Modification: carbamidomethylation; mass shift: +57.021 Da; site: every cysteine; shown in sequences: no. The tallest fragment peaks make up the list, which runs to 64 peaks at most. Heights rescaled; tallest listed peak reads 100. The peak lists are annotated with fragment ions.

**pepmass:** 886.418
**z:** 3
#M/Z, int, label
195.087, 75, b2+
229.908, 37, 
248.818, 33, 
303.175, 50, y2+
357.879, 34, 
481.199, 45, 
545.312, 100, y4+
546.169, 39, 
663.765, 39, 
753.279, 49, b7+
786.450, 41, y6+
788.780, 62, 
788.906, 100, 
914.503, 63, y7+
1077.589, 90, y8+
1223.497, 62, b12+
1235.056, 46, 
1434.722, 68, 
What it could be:
1. GHNEADEPSGTQPLM[+15.9949]YQQIAK[+43.0058]QR [tentative]
Precursor neutral mass: 2656.232 Da

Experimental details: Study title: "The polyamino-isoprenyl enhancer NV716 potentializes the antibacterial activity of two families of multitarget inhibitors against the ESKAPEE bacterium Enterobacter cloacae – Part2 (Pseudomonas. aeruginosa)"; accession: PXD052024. Taxonomy: Pseudomonas aeruginosa BWHPSA046. Target proteins of the cyclophostin/cyclipostin analog inhibitor probe CyC32yne were captured from a total lysate of Pseudomonas aeruginosa PAO1 by click-chemistry activity-based protein profiling. Probe-treated lysate was compared with a DMSO control lysate by label-free proteomics. Sample details: strain: PAO1; material: total cell lysate; extract: streptavidin enrichment of desthiobiotin-clicked proteins. Peptides were generated by digestion with trypsin. Run on Q Exactive Plus. Multiply charged fragments may be listed at their singly charged m/z, since the data were charge-deconvoluted.